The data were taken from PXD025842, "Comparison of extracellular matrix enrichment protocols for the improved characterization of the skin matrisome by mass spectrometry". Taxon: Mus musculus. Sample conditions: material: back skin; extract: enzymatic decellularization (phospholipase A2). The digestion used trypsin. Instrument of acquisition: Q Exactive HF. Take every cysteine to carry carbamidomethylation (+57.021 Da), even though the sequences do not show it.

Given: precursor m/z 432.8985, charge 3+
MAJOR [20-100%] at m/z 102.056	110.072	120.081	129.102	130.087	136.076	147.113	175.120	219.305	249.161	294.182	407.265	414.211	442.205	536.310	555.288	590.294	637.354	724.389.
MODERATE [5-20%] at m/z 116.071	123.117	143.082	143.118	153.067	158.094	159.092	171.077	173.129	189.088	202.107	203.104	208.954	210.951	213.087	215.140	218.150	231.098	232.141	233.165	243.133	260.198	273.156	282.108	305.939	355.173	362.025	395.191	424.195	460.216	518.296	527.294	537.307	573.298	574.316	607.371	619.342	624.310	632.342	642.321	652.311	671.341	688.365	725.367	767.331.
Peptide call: ESRSLSTELFK - 0.50; alternatively ESRSLSTEIFK - 0.50
Neutral mass: 1295.674 Da
Annotation, assuming the first: 102.056: a1 | 120.081: F immonium | 129.102: y1-H2O | 130.087: y1-NH3 | 147.113: y1 | 189.088: a2 | 203.104: int. TE-CO | 213.087: int. TE-H2O | 215.140: int. EL-CO | 231.098: int. TE | 243.133: int. EL | 294.182: y2 | 355.173: b3-H2O | 407.265: y3 | 442.205: b4-H2O | 460.216: b4 | 518.296: y4-H2O | 536.310: y4 | 555.288: b5-H2O | 573.298: b5 | 619.342: y5-H2O | 637.354: y5 | 642.321: b6-H2O | 724.389: y6